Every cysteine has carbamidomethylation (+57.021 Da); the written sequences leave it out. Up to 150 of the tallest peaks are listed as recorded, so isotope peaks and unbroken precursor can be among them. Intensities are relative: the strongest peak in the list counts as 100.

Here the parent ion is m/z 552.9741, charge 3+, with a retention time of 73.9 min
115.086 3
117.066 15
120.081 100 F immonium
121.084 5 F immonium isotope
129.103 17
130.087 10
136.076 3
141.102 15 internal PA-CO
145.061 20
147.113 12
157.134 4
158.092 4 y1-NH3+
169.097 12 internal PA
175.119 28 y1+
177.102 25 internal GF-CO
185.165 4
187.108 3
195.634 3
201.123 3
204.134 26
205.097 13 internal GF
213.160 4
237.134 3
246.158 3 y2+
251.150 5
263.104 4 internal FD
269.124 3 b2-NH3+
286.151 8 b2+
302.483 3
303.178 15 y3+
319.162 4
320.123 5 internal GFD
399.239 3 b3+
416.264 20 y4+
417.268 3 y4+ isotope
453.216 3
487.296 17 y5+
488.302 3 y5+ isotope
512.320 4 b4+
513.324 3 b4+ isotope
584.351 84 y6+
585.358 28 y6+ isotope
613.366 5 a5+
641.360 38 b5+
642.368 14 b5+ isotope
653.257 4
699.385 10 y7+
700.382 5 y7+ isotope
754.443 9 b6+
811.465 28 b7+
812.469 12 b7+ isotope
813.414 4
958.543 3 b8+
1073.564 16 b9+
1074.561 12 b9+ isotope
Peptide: ERLIEIGFDPALGAR (near certain, 99%)
Modifications: none | Matched intensity: 79% | Bond coverage: 13 of 14 | Observed mass: 1655.900 Da | Order not shown by the fragments: E1-R2

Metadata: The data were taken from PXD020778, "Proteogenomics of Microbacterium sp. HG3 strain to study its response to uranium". The sample was prepared from Microbacterium sp. Cleavage enzyme: trypsin. Measured on Q Exactive HF.